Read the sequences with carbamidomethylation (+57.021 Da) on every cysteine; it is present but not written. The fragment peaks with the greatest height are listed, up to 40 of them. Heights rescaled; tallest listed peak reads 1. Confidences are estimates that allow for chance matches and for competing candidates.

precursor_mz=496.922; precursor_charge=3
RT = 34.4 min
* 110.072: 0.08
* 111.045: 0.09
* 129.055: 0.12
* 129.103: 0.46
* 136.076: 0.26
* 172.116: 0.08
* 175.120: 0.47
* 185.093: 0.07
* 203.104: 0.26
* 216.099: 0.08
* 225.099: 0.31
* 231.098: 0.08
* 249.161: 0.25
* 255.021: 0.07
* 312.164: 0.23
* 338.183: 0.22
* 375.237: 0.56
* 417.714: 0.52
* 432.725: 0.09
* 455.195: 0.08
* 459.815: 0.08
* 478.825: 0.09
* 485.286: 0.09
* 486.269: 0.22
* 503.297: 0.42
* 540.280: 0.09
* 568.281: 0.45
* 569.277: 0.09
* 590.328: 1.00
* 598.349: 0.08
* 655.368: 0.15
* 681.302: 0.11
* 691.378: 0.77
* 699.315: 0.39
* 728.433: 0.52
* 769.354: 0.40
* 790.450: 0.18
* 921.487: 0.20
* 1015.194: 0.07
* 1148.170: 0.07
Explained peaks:
mz,ion
175.120,y1
375.237,y3
503.297,y4
590.328,y5
691.378,y6
790.450,y7
921.487,y8
231.098,b2
455.195,b4
568.281,b5
699.315,b6
485.286,y4-18
486.269,y4-17
681.302,b6-18
203.104,a2
540.280,a5
216.099,internal-SQ
225.099,internal-SH
338.183,internal-SHL
110.072,H immonium
Call: TESHLMVTSQSLR
Match probability: 0.99
PTMs: none | Molecular formula: C61H105N19O22S | Intensity explained: 62% | Bonds covered: 9 of 12 | Protein's organism: Homo sapiens | Order taken from the database: T1-E2, S3-H4, S11-L12

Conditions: The origin of the sample is Homo sapiens. Peptide fragmentation: HCD.